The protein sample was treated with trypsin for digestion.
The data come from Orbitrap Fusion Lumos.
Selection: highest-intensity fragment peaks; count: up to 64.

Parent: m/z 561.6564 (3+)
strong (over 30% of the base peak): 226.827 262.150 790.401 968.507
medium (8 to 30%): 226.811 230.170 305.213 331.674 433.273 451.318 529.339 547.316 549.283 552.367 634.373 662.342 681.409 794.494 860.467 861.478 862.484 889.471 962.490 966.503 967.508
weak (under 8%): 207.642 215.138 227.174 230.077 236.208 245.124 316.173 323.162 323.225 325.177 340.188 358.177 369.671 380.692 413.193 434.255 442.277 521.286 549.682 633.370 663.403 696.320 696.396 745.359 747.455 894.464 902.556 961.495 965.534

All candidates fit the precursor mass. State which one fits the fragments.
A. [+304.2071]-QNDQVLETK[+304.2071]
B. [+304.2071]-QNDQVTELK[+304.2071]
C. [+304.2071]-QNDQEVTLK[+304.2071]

Candidate A: [+304.2071]-QNDQVLETK[+304.2071]. Totals of matched b and y ions: 9 for A, 7 for B and 5 for C.

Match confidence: 0.99
Peak labels: whole tag at 305.213, b1 at 433.273, y1 at 451.318, b2 at 547.316, y2 at 552.367, b3 at 662.342, y3-H2O at 663.403, y3 at 681.409, b4 at 790.401, y4 at 794.494, a5 at 861.478, b5 at 889.471